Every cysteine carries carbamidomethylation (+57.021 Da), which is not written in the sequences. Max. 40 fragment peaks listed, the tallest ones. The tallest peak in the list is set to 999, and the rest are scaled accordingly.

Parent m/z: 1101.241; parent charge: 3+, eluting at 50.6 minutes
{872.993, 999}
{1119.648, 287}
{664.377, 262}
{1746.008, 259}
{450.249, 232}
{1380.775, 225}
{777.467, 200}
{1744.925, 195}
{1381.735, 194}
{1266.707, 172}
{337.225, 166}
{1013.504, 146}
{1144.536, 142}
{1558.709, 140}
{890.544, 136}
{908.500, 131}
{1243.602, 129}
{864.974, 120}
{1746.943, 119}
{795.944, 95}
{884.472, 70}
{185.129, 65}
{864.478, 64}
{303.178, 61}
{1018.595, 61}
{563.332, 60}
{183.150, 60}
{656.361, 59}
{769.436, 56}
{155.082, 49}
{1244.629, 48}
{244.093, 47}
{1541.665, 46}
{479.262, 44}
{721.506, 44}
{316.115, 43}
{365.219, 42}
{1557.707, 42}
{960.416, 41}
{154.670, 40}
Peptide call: LAVDKELDEMVNEAPGPINFTQLLTLFAGR
Conf.: very high, 99%
Mods: none
Chemical formula: C148H237N37O46S
Theoretical neutral mass: 3300.7064 Da
Backbone bonds with an ion: 20 of 29
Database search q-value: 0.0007
Observed mass: 3300.701 Da
Stretches of unproven order: L1-A2, V3-E6, N12-E13, P15-G16, P17-I18, A28-R30
Peak assignments: y16++ = 872.993, y10 = 1119.648, y6 = 664.377, y4 = 450.249, y12 = 1380.775, y7 = 777.467, y11 = 1266.707, b9 = 1013.504, b10 = 1144.536, y8 = 890.544, y17++ = 908.500, b11 = 1243.602, y16-NH3++ isotope = 864.974, y14++ = 795.944, b8 = 884.472, b2 = 185.129, y16-NH3++ = 864.478, y3 = 303.178, y9 = 1018.595, y5 = 563.332, b6 = 656.361, b7 = 769.436, internal PG = 155.082, internal NE = 244.093, internal PGPIN = 479.262, internal PGPI = 365.219

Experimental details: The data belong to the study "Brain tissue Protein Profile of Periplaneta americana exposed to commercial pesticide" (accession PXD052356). This one is from Periplaneta americana. Peptides were produced with trypsin as the protease. Data were collected with HCD fragmentation on Q Exactive.